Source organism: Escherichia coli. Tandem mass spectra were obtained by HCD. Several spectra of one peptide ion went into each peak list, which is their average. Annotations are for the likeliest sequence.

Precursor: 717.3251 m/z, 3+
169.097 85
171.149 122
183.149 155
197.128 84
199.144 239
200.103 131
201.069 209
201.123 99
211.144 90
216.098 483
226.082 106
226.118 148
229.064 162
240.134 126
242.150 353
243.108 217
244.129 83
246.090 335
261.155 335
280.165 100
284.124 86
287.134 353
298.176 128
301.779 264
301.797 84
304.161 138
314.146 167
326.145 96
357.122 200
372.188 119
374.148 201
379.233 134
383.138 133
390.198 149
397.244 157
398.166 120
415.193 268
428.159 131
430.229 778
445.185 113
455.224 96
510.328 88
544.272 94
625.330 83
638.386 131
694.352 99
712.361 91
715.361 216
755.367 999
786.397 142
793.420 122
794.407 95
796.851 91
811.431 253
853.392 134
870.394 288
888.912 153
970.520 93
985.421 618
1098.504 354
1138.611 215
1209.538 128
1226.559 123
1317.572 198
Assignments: {"261.155": "y2 +NK", "390.198": "y3 +E", "1317.572": "y10", "796.851": "y12++ +QF", "853.392": "y13++ +I", "888.912": "y14++ +A", "246.090": "b2 +MN", "374.148": "b3 +Q", "445.185": "b4 +A", "244.129": "y2-NH3", "372.188": "y3-H2O", "229.064": "b2-NH3", "357.122": "b3-NH3", "428.159": "b4-NH3"}
Rank 1: MNQAIQFPDREEWDENK (confidence 0.90)
Modified residues: none
Monoisotopic mass: 2148.9535 Da
Backbone bonds with an ion: 7 of 16
Stretches of unproven order: M1-N2, Q6-F7, P8-D14, N16-K17